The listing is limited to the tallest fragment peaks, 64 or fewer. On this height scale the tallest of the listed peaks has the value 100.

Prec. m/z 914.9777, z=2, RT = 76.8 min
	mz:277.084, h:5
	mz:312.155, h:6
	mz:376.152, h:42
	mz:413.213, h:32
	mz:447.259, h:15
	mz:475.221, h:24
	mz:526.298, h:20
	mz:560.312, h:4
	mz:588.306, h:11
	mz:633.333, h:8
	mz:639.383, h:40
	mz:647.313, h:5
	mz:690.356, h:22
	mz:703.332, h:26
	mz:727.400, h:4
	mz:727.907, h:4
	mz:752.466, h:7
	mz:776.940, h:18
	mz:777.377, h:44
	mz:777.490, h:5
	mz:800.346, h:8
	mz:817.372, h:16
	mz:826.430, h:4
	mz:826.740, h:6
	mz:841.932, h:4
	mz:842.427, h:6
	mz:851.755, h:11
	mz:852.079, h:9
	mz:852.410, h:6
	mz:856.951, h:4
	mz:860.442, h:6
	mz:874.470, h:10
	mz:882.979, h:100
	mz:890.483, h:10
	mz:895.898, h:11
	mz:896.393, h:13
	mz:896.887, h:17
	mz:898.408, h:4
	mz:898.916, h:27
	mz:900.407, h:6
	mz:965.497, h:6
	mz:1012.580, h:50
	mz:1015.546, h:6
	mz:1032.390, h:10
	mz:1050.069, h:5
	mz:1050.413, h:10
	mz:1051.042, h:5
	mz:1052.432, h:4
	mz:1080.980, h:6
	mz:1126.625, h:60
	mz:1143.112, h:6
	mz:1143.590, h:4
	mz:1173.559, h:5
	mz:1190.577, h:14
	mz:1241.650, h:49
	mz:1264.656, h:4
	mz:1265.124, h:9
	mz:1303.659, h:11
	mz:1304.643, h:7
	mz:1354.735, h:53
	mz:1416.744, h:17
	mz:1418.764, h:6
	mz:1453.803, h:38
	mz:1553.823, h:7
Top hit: M(+15.99)EVVLDNPYILIHEK
Chance of being right: 99%
Modifications: oxidation on M1 | Precursor error: -1.8 ppm | Share of listed intensity explained: 67% | Cleavages seen: 11 of 14 | Observed mass: 1827.941 Da | Residues whose order the peaks leave open: M1-E2, P8-Y9, H13-E14
Interpreted peaks:
- 882.98: p-CH4SO²⁺
- 1126.63: y9
- 1354.74: y11
- 1012.58: y8
- 1241.65: y10
- 376.15: b3
- 639.38: y5
- 1453.80: y12
- 413.21: y3
- 703.33: b6
- 475.22: b4
- 526.30: y4
- 776.94: y13²⁺
- 1416.74: b12
- 817.37: b7
- 1190.58: b10
- 588.31: b5
- 1303.66: b11
- 800.35: b7-NH3
- 752.47: y6
- 842.43: b14²⁺ M+1
- 312.16: b3-CH4SO
- 277.08: b2
- 1173.56: b10-NH3
- 841.93: b14²⁺
- 727.91: y12²⁺ M+1
- 727.40: y12²⁺
- 560.31: a5

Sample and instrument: The sample: organism: acid mine drainage microbial community; material: biofilm; time: time point 0; setting: laboratory bioreactor, 40 °C, aerobic. Protein digestion was performed with trypsin. Acquisition: CID on LTQ Orbitrap Velos.